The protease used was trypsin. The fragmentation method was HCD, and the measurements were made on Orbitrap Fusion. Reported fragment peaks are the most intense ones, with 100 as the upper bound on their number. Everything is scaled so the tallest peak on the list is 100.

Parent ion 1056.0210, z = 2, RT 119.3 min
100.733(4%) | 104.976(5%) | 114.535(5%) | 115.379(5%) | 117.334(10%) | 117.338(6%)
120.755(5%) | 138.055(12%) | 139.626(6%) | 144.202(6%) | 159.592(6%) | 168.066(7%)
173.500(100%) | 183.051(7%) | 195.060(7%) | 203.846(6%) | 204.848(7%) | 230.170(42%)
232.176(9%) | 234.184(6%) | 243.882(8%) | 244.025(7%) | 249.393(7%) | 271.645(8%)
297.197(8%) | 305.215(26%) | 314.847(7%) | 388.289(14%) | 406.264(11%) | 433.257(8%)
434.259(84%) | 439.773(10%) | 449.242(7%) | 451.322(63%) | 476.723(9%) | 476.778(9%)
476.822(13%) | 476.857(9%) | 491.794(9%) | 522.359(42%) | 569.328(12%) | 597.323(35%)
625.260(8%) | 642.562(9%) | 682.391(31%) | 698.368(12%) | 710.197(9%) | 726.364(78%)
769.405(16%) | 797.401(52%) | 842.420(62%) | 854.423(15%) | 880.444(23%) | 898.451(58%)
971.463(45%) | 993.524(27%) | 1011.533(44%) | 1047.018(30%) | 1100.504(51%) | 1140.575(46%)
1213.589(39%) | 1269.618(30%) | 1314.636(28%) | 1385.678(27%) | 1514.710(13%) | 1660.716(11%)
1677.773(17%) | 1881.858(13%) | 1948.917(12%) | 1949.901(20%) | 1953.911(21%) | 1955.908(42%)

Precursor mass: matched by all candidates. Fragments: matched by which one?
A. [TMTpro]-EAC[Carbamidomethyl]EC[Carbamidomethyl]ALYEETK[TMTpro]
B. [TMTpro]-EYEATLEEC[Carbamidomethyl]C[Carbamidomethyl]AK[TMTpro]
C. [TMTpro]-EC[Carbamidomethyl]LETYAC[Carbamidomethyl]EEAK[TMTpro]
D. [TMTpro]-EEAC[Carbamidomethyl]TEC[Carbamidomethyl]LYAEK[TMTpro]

Option B, [TMTpro]-EYEATLEEC[Carbamidomethyl]C[Carbamidomethyl]AK[TMTpro].

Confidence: near certain, 99%
Annotated peaks:
m/z 451.322: y1
m/z 522.359: y2
m/z 682.391: y3
m/z 842.420: y4
m/z 971.463: y5
m/z 1100.504: y6
m/z 1213.589: y7
m/z 1314.636: y8
m/z 1385.678: y9
m/z 1514.710: y10
m/z 1677.773: y11
m/z 434.259: b1
m/z 597.323: b2
m/z 726.364: b3
m/z 797.401: b4
m/z 898.451: b5
m/z 1011.533: b6
m/z 1140.575: b7
m/z 1269.618: b8
m/z 1660.716: b11
m/z 880.444: b5-18
m/z 993.524: b6-18
m/z 406.264: a1
m/z 569.328: a2
m/z 698.368: a3
m/z 769.405: a4
m/z 1047.018: precursor-18^2
m/z 305.215: intact tag